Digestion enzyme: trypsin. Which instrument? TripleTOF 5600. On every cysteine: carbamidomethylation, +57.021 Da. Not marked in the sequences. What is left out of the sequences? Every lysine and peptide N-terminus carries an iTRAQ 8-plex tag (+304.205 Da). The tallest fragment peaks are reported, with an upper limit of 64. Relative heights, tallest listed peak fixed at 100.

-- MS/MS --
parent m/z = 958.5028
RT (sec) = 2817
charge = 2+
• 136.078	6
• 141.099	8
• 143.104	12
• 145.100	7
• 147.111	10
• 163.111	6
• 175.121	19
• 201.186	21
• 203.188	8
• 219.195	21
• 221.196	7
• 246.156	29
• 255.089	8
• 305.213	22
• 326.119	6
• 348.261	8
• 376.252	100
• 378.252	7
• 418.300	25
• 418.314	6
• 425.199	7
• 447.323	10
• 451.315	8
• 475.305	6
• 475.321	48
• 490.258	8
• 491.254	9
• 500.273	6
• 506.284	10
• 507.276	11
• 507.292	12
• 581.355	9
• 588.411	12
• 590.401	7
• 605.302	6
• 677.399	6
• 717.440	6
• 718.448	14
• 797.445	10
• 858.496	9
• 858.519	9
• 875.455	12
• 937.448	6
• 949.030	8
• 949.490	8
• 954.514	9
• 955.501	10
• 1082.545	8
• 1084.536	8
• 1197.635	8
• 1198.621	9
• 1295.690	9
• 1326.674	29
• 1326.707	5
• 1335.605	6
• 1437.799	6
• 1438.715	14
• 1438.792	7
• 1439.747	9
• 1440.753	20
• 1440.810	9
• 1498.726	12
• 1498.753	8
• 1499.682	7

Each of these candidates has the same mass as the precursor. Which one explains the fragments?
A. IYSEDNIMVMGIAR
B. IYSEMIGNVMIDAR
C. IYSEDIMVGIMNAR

Option B.

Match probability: 0.99
Explained peaks:
imm(Y) 136.078
y1 175.121
y2 246.156
cleaved tag 305.213
b1 418.300
b2 581.355
y5 605.302
b4 797.445
y8 875.455
p-H2O(2+) 949.490
y13 1498.726